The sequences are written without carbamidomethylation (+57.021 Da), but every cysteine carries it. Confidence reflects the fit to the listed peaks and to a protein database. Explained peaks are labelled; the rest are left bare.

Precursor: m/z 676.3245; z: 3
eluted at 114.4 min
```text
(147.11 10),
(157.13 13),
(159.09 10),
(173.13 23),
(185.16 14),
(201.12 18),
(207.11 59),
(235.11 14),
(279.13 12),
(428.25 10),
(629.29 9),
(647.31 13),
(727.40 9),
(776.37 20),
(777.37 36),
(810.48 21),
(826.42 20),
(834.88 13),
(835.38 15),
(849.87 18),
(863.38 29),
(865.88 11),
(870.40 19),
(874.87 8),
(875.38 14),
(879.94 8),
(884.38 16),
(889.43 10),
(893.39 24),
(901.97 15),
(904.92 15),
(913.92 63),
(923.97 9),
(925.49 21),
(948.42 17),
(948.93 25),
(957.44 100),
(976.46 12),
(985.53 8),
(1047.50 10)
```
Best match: none found
Measured neutral mass: 2025.952 Da

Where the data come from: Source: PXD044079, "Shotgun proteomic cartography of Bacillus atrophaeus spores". Source species: Bacillus atrophaeus ATCC 9372. Shotgun proteomics was used to catalogue the proteome of Bacillus atrophaeus spores, a biological indicator used to test decontamination procedures. Four spore protein samples were analysed. Conditions of this sample: strain: ATCC 9372; material: spores; extract: SDS-PAGE single band, trypsin digest. For digestion, trypsin was used. What were the spectra measured on? Q Exactive HF.